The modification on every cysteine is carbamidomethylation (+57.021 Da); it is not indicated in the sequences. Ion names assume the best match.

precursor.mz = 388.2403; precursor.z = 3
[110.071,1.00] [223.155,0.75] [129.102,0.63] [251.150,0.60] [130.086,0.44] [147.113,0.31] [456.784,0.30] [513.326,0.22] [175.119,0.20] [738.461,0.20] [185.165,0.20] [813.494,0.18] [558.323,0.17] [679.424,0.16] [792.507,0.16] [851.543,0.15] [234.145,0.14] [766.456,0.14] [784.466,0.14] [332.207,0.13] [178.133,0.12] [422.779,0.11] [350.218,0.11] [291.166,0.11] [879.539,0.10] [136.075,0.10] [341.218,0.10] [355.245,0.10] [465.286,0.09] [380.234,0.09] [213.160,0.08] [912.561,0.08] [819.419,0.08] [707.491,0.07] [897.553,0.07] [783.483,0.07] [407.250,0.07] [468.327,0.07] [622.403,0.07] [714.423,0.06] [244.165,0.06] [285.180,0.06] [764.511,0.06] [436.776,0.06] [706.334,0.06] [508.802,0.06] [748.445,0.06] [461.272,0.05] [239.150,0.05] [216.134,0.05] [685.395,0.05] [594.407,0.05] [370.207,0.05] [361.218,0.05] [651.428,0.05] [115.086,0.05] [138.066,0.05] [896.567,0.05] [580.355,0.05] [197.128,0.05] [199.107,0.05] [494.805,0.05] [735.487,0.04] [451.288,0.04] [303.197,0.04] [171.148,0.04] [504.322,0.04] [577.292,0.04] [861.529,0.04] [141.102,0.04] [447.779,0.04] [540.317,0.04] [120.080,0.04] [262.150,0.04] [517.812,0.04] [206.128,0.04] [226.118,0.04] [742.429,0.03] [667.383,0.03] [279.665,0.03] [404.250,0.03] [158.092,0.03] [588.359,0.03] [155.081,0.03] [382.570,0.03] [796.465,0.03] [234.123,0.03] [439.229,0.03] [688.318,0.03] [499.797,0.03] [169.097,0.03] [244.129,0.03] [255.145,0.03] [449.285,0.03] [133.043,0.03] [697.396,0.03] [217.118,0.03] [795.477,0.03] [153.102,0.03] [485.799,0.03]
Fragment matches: 110.071 (imm. H); 129.102 (y1-H2O); 130.086 (y1-NH3); 147.113 (y1); 155.081 (internal-PG); 185.165 (internal-LV-CO); 213.160 (internal-LV); 216.134 (y2-H2O); 217.118 (y2-NH3); 223.155 (a2); 234.145 (y2); 251.150 (b2); 279.665 (y6++); 291.166 (y3); 303.197 (b5++); 332.207 (b3-H2O); 350.218 (b3); 355.245 (internal-VVR); 380.234 (b7++); 404.250 (y4); 407.250 (y8++); 436.776 (b8++); 447.779 (y9-H2O++); 449.285 (b4); 456.784 (y9++); 461.272 (y5); 465.286 (b9++); 468.327 (internal-LVVR); 499.797 (b10-H2O++); 504.322 (y10-H2O++); 508.802 (b10++); 513.326 (y10++); 540.317 (y6-H2O); 558.323 (y6); 588.359 (b5-NH3); 697.396 (y7-NH3); 714.423 (y7); 742.429 (b7-NH3); 795.477 (y8-H2O); 796.465 (y8-NH3); 813.494 (y8); 912.561 (y9)
Top candidate: HLVVRPGLGSK
Probability: 99%
Mods: none
Molecular formula: C52H91N17O13
Error: +0.7 ppm
Explained intensity: 64%
Cleavages seen: 10 of 10
Neutral mass: 1161.699 Da
Order not fixed by the main ion series: none

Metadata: The biological material was derived from Homo sapiens. Sample conditions: clinical group: histologically normal; time: adult; material: B cells; extract: basic reversed-phase peptide fractionation; method: basic reversed-phase fractionation, LTQ Orbitrap Elite; fraction: 13. Method used for fragmentation: HCD.